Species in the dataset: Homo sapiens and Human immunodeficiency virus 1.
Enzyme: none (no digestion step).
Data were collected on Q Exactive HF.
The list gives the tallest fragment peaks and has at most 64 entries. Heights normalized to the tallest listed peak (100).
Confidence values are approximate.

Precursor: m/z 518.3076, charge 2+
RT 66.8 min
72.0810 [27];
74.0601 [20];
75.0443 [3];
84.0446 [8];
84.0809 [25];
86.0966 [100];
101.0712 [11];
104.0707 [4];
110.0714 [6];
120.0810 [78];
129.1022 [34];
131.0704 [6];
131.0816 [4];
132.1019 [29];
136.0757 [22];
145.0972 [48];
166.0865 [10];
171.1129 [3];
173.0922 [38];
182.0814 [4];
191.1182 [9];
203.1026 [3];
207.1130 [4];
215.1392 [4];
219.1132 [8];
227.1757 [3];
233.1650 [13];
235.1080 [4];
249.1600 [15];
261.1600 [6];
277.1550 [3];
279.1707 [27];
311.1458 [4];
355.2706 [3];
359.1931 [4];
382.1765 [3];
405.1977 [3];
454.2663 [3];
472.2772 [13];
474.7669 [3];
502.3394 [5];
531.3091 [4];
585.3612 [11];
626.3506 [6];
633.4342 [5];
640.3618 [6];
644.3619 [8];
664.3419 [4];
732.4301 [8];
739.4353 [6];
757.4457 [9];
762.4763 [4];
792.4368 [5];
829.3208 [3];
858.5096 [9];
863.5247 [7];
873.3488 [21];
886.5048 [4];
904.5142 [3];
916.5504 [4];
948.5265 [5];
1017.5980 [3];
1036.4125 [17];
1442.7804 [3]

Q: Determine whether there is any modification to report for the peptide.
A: Negative.

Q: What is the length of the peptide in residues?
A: Peptide length = 9 residues.

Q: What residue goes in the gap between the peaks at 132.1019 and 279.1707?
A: Subtraction gives 147.0688, which matches the residue mass of phenylalanine (F) (147.0684).

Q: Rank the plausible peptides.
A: TATEKILFL, very high

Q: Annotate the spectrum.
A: y1 +L at 132.10, y2 +F at 279.17, y5 +KIL at 633.43, y6 +E at 762.48, y7 +T at 863.52, b2 +TA at 173.09, b6 at 644.36, b7 +L at 757.45, b8 +F at 904.51, y2-H2O at 261.16, y8-H2O at 916.55, b6-H2O at 626.35, b7-H2O at 739.44, b8-H2O at 886.50, a1 at 74.06, a2 at 145.10, int IL at 227.18, int KIL at 355.27, int TEK at 359.19, int TEKI at 472.28, int KILF at 502.34, immonium E-H2O at 84.04, immonium K-NH3 at 84.08, immonium L/I at 86.10, immonium F at 120.08

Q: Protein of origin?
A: MutS protein homolog 5 (MSH5, O43196, Homo sapiens), residues 160 to 168.

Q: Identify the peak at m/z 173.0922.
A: That peak, m/z 173.0922, is b2: the first 2 residues (TA), charge 1+.